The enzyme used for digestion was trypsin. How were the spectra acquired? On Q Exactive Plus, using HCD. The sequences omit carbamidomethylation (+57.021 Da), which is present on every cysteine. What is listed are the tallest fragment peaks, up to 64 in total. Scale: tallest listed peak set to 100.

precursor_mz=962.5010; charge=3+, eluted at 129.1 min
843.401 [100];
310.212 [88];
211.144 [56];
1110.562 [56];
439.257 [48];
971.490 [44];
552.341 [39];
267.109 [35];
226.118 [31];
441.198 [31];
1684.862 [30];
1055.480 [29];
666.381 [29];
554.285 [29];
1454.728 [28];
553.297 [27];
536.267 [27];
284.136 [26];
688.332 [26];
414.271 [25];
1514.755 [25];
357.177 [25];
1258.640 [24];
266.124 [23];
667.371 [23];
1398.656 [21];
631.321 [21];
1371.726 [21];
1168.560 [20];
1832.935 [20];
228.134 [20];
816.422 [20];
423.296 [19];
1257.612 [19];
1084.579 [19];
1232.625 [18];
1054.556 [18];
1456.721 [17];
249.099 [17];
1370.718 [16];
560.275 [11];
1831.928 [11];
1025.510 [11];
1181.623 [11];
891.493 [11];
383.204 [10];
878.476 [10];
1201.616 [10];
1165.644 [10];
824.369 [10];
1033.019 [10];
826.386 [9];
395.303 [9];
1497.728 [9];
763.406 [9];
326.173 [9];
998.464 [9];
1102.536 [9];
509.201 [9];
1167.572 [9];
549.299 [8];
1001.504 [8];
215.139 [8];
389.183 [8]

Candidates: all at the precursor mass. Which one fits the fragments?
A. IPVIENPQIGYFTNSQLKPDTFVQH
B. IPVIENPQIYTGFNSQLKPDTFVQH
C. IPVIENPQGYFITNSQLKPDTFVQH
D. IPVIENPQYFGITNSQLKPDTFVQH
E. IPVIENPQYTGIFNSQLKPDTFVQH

The answer is IPVIENPQYFGITNSQLKPDTFVQH, option D. Series b and y, matched ions: 16 for A, 14 for B, 17 for C, 21 for D and 16 for E.

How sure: high, 95%
Peak assignments:
211.144,b2
215.139,internal-IT
226.118,internal-PQ
228.134,internal-VQ
266.124,y2-H2O
267.109,y2-NH3
284.136,y2
310.212,b3
357.177,internal-IEN
383.204,y3
389.183,internal-PQY
395.303,a4
423.296,b4
439.257,internal-PVIE
552.341,b5
553.297,internal-PVIEN
560.275,internal-PDTFV
631.321,y5
666.381,b6
688.332,internal-PDTFVQ
843.401,y7
891.493,b8
971.490,y8
1054.556,b9
1084.579,y9
1110.562,y19²⁺
1167.572,y20²⁺
1201.616,b10
1258.640,b11
1371.726,b12
1497.728,y13-NH3
1514.755,y13
1684.862,y15
1831.928,y16
1832.935,y16 isotope